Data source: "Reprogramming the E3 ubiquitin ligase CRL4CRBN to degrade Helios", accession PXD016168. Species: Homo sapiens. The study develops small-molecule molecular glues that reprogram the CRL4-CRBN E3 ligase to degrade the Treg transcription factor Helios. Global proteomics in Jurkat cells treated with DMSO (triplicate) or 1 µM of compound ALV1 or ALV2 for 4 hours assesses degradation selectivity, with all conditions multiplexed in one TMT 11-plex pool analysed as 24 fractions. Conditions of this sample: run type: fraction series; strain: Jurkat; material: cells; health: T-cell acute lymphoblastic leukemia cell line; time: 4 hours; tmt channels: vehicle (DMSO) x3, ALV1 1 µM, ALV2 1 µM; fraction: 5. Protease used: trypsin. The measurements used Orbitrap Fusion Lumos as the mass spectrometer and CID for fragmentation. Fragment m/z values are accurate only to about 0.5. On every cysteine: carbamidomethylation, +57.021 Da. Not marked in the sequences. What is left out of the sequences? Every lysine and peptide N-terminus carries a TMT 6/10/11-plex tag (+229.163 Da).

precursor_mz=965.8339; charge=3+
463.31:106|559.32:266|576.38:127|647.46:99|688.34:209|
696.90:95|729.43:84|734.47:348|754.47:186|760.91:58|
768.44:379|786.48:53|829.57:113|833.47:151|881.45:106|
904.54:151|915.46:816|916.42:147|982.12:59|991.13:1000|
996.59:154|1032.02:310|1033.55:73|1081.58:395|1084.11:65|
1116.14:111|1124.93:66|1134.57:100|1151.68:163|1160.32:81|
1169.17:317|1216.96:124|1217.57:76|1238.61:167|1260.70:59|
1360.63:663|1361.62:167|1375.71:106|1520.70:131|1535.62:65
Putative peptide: TLDGIGEPPEHCPETEAVSALSK
Reliability: 0.99
Runners-up: nothing close
Modifications: only the fixed ones | Formula: C119[13C]8H205N29[15N]2O43S | Monoisotopic mass: 2894.4737 Da | Bond coverage: 16 of 22 | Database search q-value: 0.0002 | Protein match: Phosphatidylinositol-3,5-bisphosphate 3-phosphatase MTMR4 (MTMR4, Q9NYA4) | Species: Homo sapiens | Neutral mass: 2894.480 Da
Marked peaks:
463.31:106 "y2"|559.32:266 "b3"|576.38:127 "y3"|647.46:99 "y4"|688.34:209 "b11++"|
696.90:95 "n/a"|729.43:84 "b5"|734.47:348 "y5"|754.47:186 "n/a"|760.91:58 "n/a"|
768.44:379 "b12++ or b6-H2O"|786.48:53 "b6"|829.57:113 "y13++"|833.47:151 "y6"|881.45:106 "b14++"|
904.54:151 "y7"|915.46:816 "b7"|916.42:147 "b7 isotope"|982.12:59 "y16-H2O++"|991.13:1000 "y16++"|
996.59:154 "b16++"|1032.02:310 "b17++"|1033.55:73 "y8"|1081.58:395 "b18++"|1084.11:65 "y18++"|
1116.14:111 "b19-H2O++"|1124.93:66 "b19++"|1134.57:100 "y9"|1151.68:163 "b20-H2O++"|1160.32:81 "y20-H2O++ or b20++"|
1169.17:317 "y20++"|1216.96:124 "b21++"|1217.57:76 "n/a"|1238.61:167 "b10"|1260.70:59 "b22++"|
1360.63:663 "y11"|1361.62:167 "y11 isotope"|1375.71:106 "b11"|1520.70:131 "y12"|1535.62:65 "b12"